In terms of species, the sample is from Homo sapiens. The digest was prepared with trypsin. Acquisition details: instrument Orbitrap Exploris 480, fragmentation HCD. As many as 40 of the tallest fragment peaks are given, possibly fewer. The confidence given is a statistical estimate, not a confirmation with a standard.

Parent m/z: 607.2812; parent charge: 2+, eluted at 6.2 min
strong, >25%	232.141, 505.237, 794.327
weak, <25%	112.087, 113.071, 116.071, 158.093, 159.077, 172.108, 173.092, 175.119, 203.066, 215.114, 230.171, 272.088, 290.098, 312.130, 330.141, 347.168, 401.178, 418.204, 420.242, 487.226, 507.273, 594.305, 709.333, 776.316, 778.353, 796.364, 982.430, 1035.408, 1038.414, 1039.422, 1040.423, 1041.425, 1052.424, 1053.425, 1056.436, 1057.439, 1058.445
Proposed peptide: [TMTpro]-DSSDSADGR
Chance of being right: 0.99
Modifications: a TMTpro tag on the N-terminus
Error: -5.3 ppm
Share of listed intensity explained: 75%
Bonds covered: 8 of 8
Taxon: Homo sapiens
Precursor neutral mass: 1212.548 Da
Fragment ions: y1+ 175.119; y2+ 232.141; y3+ 347.168; y4+ 418.204; y5+ 505.237; y8+ 794.327; b1+ 420.242; b2+ 507.273; b3+ 594.305; b4+ 709.333; b5+ 796.364; b7+ 982.430; y1-NH3+ 158.093; y2-NH3+ 215.114; y3-NH3+ 330.141; y4-NH3+ 401.178; y5-H2O+ 487.226; y8-H2O+ 776.316; b5-H2O+ 778.353; int(SA) 159.077; int(SD) 203.066; int(SSD-H2O) 272.088; int(SSD) 290.098; imm(R-NH3) 112.087